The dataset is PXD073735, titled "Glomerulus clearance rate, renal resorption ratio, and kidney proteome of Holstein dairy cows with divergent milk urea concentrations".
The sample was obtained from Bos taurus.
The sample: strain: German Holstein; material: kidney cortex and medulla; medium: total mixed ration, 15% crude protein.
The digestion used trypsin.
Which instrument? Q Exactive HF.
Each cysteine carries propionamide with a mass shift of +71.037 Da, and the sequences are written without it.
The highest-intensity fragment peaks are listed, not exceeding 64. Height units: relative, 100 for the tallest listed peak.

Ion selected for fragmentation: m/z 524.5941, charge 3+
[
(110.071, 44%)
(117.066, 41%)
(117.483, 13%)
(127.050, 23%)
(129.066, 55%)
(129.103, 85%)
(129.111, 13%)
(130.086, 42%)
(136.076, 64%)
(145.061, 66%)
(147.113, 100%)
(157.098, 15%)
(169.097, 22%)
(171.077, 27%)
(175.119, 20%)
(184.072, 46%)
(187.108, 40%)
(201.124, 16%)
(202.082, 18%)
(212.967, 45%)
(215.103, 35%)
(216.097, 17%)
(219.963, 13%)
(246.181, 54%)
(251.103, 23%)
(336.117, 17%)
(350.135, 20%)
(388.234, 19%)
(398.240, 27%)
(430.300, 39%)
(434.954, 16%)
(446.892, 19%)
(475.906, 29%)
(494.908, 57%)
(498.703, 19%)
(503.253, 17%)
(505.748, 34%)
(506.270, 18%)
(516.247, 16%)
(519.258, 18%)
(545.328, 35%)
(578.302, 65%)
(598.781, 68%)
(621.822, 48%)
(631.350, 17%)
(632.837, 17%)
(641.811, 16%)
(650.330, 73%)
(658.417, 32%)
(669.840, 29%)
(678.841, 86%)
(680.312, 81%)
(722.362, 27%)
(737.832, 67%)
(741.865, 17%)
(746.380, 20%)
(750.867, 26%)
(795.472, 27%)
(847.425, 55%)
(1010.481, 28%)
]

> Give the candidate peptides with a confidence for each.
AGSGGSGSSEHLDALVK - confident, 99%

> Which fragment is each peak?
y1 +K at 147.11 | y2 +V at 246.18 | y4 +AL at 430.30 | y5 +D at 545.33 | y6 +L at 658.42 | y7 +H at 795.47 | y7^2 at 398.24 | y11^2 at 578.30 | y12^2 +S at 621.82 | y13^2 +G at 650.33 | y14^2 +G at 678.84 | y15^2 +S at 722.36 | y16^2 +G at 750.87 | b2 +AG at 129.07 | b3 +S at 216.10 | y1-H2O at 129.10 | y1-NH3 at 130.09 | y13-NH3^2 at 641.81 | y14-H2O^2 at 669.84 | y16-H2O^2 at 741.87 | GS-CO internal at 117.07 | GS-H2O internal at 127.05 | GS internal at 145.06 | GSG-H2O internal at 184.07 | GSG internal at 202.08 | imm. H at 110.07

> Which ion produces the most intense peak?
m/z 147.113 is assigned as y1, that is, the last residue (K), charge 1+.

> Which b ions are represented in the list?
b2 and b3.

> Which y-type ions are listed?
y1, y2, y4, y5, y6, y7, y11, y12, y13, y14, y15 and y16.